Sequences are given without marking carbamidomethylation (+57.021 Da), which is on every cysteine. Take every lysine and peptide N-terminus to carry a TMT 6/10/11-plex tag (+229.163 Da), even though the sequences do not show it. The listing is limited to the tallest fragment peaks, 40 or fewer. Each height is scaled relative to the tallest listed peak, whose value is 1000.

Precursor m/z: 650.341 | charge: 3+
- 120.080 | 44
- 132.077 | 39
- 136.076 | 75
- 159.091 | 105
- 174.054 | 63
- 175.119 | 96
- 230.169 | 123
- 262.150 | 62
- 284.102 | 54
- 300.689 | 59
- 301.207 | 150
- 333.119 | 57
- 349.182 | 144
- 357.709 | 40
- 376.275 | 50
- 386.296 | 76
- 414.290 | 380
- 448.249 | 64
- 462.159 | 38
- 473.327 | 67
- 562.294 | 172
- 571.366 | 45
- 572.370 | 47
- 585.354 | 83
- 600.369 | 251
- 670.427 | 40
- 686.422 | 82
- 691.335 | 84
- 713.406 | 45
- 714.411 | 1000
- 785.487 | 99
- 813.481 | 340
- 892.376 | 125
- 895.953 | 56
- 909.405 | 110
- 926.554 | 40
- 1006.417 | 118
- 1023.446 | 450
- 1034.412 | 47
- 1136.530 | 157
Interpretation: AIWNVINW[Dioxidation]ENVSSR
Est. probability: 0.90
Modifications: dioxidation on W8
Molecular formula: C84[13C]4H134N23[15N]O26
Theoretical neutral mass: 1948.0006 Da
Share of listed intensity explained: 84%
From protein: Superoxide dismutase (SOD2, A0A8V0XLB9)
Species: Gallus gallus
Measured neutral mass: 1948.001 Da
Ions assigned: 175.12 y1, 262.15 y2, 349.18 y3, 448.25 y4, 562.29 y5, 691.34 y6, 909.41 y7, 1023.45 y8, 1136.53 y9, 301.21 b1, 414.29 b2, 600.37 b3, 714.41 b4, 813.48 b5, 892.38 y7-NH3, 1006.42 y8-NH3, 386.30 a2, 572.37 a3, 686.42 a4, 785.49 a5, 333.12 internal-NW[Dioxidation], 462.16 internal-NW[Dioxidation]E, 159.09 Imm-W, 230.17 cleaved tag

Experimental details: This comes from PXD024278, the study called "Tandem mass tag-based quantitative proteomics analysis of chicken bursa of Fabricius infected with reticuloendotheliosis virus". Sample from Gallus gallus. For digestion, trypsin was used. The peptide ions were fragmented by HCD; the mass spectrometer was Q Exactive Plus.